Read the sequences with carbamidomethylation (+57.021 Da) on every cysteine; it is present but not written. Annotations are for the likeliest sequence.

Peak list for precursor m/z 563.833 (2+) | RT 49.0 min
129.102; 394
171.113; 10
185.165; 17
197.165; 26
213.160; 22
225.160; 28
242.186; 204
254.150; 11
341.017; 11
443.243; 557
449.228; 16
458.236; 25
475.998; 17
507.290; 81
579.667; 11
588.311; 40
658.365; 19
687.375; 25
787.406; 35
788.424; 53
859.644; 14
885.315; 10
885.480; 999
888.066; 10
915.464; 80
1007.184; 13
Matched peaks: y5 = 588.311, y6 = 687.375, y7 = 788.424, y8 = 885.480, y8(2+) = 443.243, y9(2+) = 507.290, b2 = 242.186, b2-NH3 = 225.160, internal-VA = 171.113
Top candidate: LKPTVNEVAR (prob. 0.99)
Mods: none; Elemental formula: C49H87N15O15; Monoisotopic mass: 1125.6506 Da; Share of listed intensity explained: 73%; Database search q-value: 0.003; Protein's organism: Saccharomyces cerevisiae; Observed mass: 1125.651 Da; Termini: one end was not made by the enzyme; Order not shown by the fragments: N6-R10

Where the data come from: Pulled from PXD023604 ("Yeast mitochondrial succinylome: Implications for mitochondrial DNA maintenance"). Species sampled: Saccharomyces cerevisiae. Peptides were produced with trypsin as the protease. Run on LTQ Orbitrap Elite, fragmented with HCD.